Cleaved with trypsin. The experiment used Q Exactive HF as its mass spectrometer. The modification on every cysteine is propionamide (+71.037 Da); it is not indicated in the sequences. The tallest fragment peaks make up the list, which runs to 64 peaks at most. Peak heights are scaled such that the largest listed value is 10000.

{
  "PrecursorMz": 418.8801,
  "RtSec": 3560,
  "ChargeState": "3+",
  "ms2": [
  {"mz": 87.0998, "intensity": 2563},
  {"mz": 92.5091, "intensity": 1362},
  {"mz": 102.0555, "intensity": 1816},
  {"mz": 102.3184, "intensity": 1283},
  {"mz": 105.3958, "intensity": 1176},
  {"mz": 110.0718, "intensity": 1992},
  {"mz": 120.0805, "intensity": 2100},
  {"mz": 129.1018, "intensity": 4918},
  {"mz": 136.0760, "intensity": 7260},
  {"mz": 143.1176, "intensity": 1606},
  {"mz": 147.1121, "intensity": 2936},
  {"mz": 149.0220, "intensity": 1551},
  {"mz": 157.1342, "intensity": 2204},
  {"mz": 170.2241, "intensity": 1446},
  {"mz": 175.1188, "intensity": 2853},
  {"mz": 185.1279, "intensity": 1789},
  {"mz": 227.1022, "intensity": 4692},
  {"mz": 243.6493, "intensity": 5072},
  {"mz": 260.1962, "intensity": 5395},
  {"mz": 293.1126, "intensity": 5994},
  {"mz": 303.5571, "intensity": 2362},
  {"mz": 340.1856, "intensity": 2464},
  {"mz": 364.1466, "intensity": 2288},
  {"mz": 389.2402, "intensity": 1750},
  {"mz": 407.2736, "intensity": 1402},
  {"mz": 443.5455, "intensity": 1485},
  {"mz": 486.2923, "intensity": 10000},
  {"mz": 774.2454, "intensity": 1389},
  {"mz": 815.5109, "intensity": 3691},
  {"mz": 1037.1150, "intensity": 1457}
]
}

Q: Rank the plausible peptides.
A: EYYEALPELK (confidence 99%)

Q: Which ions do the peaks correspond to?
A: 486.2923 y4; 136.0760 Imm-Y; 293.1126 b2; 260.1962 y2; 243.6493 y4^2; 129.1018 y1-H2O; 227.1022 int(PE); 147.1121 y1; 340.1856 int(LPE); 364.1466 int(YEA); 157.1342 int(AL-CO); 102.0555 a1; 185.1279 int(AL); 389.2402 y3